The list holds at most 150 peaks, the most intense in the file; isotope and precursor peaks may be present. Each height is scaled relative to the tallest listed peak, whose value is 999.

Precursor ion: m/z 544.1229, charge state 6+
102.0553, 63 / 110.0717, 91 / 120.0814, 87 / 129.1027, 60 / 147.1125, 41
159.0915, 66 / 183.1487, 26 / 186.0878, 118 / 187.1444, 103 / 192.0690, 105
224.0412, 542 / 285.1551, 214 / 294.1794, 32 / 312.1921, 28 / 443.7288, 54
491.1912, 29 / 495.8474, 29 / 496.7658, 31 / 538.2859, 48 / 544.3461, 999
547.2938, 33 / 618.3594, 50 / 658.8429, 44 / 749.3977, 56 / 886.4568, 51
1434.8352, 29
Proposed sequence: IGRTHLQDATPLTLGQEISGWVHMLDRSK, about even
Peak labels: {"102.0553": "imm(E)", "110.0717": "imm(H)", "129.1027": "y1-H2O", "147.1125": "y1", "159.0915": "imm(W)", "294.1794": "internal-TPL-H2O", "312.1921": "internal-TPL", "443.7288": "y7++", "496.7658": "b9++", "538.2859": "b10-H2O++", "547.2938": "b10++", "618.3594": "y5", "749.3977": "y6", "886.4568": "y7"}

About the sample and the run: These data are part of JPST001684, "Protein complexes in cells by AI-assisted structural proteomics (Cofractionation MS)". The sample was obtained from Bacillus subtilis subsp. subtilis str. 168. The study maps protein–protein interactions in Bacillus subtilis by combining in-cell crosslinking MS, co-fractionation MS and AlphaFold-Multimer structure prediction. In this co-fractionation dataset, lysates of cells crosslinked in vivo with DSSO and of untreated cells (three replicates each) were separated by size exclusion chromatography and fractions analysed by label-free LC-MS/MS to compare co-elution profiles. Conditions of this sample: strain: 168. Proteolysis: trypsin. Analysis was carried out on Q Exactive.